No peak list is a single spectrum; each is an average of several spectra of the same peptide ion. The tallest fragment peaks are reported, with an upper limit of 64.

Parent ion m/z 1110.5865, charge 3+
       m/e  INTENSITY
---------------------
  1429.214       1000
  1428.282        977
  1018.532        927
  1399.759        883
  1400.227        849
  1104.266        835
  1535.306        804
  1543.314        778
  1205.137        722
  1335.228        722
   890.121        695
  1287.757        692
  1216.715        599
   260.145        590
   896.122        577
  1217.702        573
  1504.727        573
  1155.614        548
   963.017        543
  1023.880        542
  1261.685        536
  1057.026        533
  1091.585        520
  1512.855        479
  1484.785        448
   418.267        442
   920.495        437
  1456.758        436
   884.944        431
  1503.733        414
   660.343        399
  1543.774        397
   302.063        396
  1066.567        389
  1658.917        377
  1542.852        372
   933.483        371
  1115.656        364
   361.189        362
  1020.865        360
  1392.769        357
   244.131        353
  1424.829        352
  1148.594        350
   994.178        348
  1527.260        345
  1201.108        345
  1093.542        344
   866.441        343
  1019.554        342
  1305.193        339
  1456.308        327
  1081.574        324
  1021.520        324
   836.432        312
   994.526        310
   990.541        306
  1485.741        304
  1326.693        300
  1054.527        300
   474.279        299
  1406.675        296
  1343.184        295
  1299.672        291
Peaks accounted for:
| m/z | ion |
|---|---|
| 418.267 | y4+ |
| 1115.656 | y11+ |
| 1216.715 | y12+ +T |
| 1287.757 | y13+ +A |
| 1424.829 | y14+ +H |
| 1658.917 | y16+ +FS |
| 963.017 | y18++ +HE |
| 1091.585 | y20++ +KQ[Deamidated] |
| 990.541 | y27+++ |
| 260.145 | b2+ +MK |
| 361.189 | b3+ +T |
| 474.279 | b4+ +L |
| 660.343 | b6+ +GE |
| 920.495 | b8+ +FI |
| 1019.554 | b9+ +V |
| 1148.594 | b10+ +E |
| 836.432 | b14++ |
| 1201.108 | b21++ |
| 1400.227 | b25++ |
| 1456.758 | b26++ +L |
| 1018.532 | y19-H2O++ |
| 1326.693 | y24-H2O++ |
| 1527.260 | b28-NH3++ |
| 1217.702 | y12+ 13C |
Matches:
  MKTLGEFIVEKQ[Deamidated]HEFSHATGELTALLSAIK, 99%
Modifications: deamidation on Q12
Matched intensity: 36%
Protein: Fructose-1,6-bisphosphatase class 1 (fbp, P0A993)
Protein positions: 1-30
Organism: Escherichia coli
Residues the ladder does not order: M1-K2, G5-E6, F7-I8, K11-Q12, H13-E14, F15-S16, G20-E21, L22-L25, S27-K30

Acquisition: The sample material stems from Escherichia coli. Fragment ions were generated by HCD.